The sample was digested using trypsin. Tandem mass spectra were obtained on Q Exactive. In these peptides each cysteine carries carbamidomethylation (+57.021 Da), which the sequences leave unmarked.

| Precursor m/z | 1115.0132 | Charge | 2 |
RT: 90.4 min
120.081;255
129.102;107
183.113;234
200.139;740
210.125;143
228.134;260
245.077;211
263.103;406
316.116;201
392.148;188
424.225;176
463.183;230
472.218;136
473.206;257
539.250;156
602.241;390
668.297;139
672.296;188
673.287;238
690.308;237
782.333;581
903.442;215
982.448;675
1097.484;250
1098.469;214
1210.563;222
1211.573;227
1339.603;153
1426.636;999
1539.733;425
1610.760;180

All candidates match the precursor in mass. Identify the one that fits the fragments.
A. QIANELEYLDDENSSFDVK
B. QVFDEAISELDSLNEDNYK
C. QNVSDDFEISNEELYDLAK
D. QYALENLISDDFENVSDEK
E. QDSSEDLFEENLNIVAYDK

B, that is, QVFDEAISELDSLNEDNYK. The number of matched b and y ions is 0 for A, 13 for B, 0 for C, 0 for D and 0 for E.

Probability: 99%
Ion assignments: {"120.081": "immonium F", "129.102": "y1-18", "200.139": "a2", "210.125": "b2-18", "228.134": "b2", "245.077": "internal DE", "263.103": "internal FD", "316.116": "internal DEA", "392.148": "internal FDE", "424.225": "y3", "463.183": "internal FDEA", "472.218": "b4-18", "473.206": "b4-17", "539.250": "y4", "602.241": "b5-17", "668.297": "y5", "672.296": "b6-18", "673.287": "b6-17", "690.308": "b6", "782.333": "y6", "982.448": "y8", "1097.484": "y9", "1210.563": "y10", "1211.573": "y10 13C", "1339.603": "y11", "1426.636": "y12", "1539.733": "y13", "1610.760": "y14"}